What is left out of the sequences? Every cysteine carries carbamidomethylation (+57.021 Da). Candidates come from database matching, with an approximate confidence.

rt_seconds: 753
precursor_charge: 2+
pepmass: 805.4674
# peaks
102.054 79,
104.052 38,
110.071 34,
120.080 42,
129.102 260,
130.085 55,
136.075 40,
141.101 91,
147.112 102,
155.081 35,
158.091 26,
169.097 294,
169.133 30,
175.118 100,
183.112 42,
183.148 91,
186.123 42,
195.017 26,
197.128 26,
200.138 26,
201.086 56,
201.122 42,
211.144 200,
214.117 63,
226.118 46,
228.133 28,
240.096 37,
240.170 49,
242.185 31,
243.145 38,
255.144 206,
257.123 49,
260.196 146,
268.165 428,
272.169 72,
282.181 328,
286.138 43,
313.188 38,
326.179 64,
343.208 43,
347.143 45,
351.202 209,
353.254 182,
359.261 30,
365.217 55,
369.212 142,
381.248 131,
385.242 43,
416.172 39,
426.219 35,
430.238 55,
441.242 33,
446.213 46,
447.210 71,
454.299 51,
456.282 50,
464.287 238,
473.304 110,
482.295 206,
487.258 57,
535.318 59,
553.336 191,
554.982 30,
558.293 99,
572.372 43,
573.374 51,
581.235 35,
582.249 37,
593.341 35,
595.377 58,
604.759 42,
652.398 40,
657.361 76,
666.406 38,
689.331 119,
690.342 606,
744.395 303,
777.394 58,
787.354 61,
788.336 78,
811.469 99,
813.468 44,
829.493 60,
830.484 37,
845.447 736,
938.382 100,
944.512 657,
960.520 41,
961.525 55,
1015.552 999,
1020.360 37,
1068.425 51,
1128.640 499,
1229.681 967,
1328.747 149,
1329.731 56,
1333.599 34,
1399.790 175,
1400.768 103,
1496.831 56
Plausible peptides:
  IPAVTLAVTSVAGSPAR: confident, 98%
Theoretical neutral mass: 1608.9199 Da
Mass error: +0.2 ppm
Cleavages seen: 15 of 16
Neutral mass: 1608.920 Da
Annotation: 141.101 [int(PA-CO)], 158.091 [y(1)-NH3+], 169.097 [int(PA)], 175.118 [y(1)+], 183.112 [int(VT-H2O)], 183.148 [a(2)+], 201.122 [int(VT)], 211.144 [b(2)+], 228.133 [int(VAG)], 268.165 [int(PAV)], 282.181 [b(3)+], 326.179 [y(3)-NH3+], 343.208 [y(3)+], 353.254 [a(4)+], 369.212 [int(PAVT)], 381.248 [b(4)+], 385.242 [int(AVTL)], 430.238 [y(4)+], 454.299 [a(5)+], 464.287 [b(5)-H2O+], 482.295 [b(5)+], 487.258 [y(5)+], 553.336 [int(PAVTLA)], 558.293 [y(6)+], 595.377 [b(6)+], 657.361 [y(7)+], 666.406 [b(7)+], 744.395 [y(8)+], 845.447 [y(9)+], 944.512 [y(10)+], 1015.552 [y(11)+], 1128.640 [y(12)+], 1229.681 [y(13)+], 1328.747 [y(14)+], 1399.790 [y(15)+], 1496.831 [y(16)+]

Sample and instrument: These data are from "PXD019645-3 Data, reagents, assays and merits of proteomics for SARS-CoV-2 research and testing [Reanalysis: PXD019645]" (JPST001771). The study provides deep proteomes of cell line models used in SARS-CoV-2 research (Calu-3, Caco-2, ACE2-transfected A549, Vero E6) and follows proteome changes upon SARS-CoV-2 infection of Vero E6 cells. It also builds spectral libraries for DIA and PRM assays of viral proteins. Recorded for this sample: material: cells. The peptides come from proteins digested with trypsin. Data acquired on Orbitrap Fusion Lumos.